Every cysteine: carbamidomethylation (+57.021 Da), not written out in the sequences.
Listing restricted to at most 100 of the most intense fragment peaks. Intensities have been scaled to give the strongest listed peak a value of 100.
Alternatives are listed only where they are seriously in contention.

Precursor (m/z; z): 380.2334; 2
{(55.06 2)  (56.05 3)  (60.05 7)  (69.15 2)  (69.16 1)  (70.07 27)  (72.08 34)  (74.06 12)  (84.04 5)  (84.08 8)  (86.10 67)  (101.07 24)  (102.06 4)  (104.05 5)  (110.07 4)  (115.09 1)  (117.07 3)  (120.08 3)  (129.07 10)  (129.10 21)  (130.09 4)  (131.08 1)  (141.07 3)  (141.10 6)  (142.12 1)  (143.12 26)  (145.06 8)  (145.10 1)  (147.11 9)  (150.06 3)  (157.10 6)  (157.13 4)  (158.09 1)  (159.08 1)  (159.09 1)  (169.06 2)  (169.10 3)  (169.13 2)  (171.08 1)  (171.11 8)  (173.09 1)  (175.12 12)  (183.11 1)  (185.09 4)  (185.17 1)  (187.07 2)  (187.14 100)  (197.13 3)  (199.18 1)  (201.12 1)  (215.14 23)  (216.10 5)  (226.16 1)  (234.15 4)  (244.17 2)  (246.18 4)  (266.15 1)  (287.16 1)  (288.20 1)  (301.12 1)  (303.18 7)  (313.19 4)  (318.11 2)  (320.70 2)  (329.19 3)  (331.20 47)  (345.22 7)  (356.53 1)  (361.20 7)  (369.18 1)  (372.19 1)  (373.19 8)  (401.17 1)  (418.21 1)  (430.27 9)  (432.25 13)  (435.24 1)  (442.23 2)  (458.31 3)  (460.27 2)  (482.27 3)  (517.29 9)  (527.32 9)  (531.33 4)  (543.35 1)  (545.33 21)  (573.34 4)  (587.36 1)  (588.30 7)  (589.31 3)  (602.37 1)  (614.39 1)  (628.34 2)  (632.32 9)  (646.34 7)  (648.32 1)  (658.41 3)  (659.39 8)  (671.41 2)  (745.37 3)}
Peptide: TLLTPSK, 95%
Mods: none
Formula: C34H62N8O11
Monoisotopic mass: 758.4538 Da
Intensity explained: 53%
Observed mass: 758.452 Da
Annotation: 187.14 = a2, 86.10 = immonium L/I, 331.20 = y3, 70.07 = immonium P, 215.14 = b2, 129.10 = y1-H2O, 545.33 = y5, 432.25 = y4, 74.06 = a1, 147.11 = y1, 527.32 = y5-H2O, 84.08 = immonium K-NH3, 60.05 = immonium S, 157.10 = internal PS-CO, 130.09 = y1-NH3, 234.15 = y2, 313.19 = y3-H2O, 185.09 = internal PS, 197.13 = b2-H2O, 320.70 = y6-H2O++

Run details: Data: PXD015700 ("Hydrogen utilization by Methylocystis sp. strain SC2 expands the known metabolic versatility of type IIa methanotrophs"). The sample is from Methylocystis hydrogenophila. Protease used: trypsin. Note that the instrument was Q Exactive.